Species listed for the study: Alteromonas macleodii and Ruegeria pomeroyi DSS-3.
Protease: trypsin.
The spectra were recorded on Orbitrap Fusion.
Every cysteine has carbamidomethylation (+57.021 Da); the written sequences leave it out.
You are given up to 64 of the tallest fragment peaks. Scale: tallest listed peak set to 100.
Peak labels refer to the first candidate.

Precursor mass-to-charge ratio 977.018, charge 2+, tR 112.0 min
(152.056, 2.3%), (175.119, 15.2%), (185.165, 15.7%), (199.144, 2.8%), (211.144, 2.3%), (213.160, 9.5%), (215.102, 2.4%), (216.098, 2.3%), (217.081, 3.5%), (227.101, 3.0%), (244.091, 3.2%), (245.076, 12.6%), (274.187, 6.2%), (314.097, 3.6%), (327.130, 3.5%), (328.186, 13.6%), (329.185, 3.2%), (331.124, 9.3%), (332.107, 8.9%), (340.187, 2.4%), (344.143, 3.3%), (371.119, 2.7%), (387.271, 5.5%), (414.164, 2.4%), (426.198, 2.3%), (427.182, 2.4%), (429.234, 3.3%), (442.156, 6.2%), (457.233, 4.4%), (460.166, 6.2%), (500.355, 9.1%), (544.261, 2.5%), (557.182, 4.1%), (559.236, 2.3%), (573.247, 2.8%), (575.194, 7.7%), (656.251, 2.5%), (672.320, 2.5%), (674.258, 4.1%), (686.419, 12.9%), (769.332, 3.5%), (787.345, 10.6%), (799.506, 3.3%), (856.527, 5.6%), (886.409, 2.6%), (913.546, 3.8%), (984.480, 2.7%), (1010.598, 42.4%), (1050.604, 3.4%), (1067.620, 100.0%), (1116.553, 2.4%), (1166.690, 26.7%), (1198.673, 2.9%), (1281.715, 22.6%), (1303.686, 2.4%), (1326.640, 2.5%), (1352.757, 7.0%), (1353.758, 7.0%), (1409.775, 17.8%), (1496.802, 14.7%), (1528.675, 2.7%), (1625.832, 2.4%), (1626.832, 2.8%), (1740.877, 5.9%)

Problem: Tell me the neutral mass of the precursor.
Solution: From (m/z − 1.00728) × 2 we get 1952.021 Da.

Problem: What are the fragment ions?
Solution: {"y11+": 1067.620, "y10+": 1010.598, "y12+": 1166.690, "y13+": 1281.715, "y15+": 1409.775, "a2+": 185.165, "y1+": 175.119, "y16+": 1496.802, "b3+": 328.186, "y6+": 686.419, "internal DE": 245.076, "b8+": 787.345, "b2+": 213.160, "internal SGAD": 331.124, "y4+": 500.355, "internal DES": 332.107, "y14+ M+1": 1353.758, "y14+": 1352.757, "y2+": 274.187, "y18+": 1740.877, "y8+": 856.527, "y3+": 387.271, "b4+": 457.233, "y9+": 913.546, "internal DES-H2O": 314.097, "b8-H2O+": 769.332, "internal ES": 217.081, "y11-NH3+": 1050.604, "internal VDE": 344.143, "a4+": 429.234, "y7+": 799.506, "internal GAD": 244.091, "b9+": 886.409, "b5+": 544.261, "b7+": 672.320, "internal VD": 215.102, "internal SGA": 216.098}

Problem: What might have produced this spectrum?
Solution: {"LVDESGADVGPGGLGELLVR": "99%"}

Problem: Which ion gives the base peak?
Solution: m/z 1067.620 is due to y11+, that is, the last 11 residues (GPGGLGELLVR), charge 1+.